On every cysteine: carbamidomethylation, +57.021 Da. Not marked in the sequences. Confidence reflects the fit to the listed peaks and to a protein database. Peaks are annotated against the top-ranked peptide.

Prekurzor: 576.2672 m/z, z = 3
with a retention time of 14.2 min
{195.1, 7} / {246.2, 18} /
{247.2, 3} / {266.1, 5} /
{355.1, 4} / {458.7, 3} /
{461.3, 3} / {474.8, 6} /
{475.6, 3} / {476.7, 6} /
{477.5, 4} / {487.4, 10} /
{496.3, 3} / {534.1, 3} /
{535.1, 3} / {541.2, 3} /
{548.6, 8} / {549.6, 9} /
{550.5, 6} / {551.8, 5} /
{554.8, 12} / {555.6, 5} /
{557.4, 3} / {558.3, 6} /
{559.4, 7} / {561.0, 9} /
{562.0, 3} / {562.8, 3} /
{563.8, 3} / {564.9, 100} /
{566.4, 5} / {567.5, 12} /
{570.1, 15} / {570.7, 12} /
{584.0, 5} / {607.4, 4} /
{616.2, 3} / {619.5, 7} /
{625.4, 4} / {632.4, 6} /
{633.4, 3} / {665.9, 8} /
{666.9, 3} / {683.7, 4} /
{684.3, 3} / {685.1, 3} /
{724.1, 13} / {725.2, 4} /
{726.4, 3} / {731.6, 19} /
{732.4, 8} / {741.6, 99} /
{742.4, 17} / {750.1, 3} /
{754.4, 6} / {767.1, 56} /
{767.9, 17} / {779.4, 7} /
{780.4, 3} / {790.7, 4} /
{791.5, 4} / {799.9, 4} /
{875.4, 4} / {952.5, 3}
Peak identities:
* 741.6 = b_14(2+)
* 767.1 = y_14(2+)
* 731.6 = y_13(2+)
* 246.2 = y_2
* 570.7 = prec-H2O(3+)
* 487.4 = y_9(2+)
* 561.0 = y_5
* 665.9 = y_12(2+)
* 195.1 = b_2
* 779.4 = y_7
* 474.8 = b_9(2+)
* 632.4 = y_6
* 754.4 = b_7
* 266.1 = b_3
* 625.4 = b_6
* 562.0 = y_5 13C
* 780.4 = y_7 13C
* 496.3 = b_5
* 633.4 = y_6 13C
* 458.7 = y_8(2+)
Sequence: GHAMVEEGHFAAEDVK - almost certain, 99%
Modified residues: none
Elemental formula: C74H111N21O25S
Explained intensity: 45%
Bond coverage: 11 of 15
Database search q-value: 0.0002
Protein's organism: Equus caballus
Observed mass: 1725.780 Da
Residues whose order the peaks leave open: G1-H2, A12-D14, V15-K16

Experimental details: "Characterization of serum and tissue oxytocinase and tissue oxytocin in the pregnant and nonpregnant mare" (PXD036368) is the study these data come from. The sample was prepared from Equus caballus. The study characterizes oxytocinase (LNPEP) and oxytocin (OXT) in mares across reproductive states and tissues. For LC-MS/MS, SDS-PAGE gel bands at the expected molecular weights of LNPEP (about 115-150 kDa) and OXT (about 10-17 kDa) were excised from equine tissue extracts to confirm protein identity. The proteins were cleaved with trypsin. Instrument: Orbitrap Fusion. Low-resolution MS/MS; allow 0.5 m/z on fragment masses.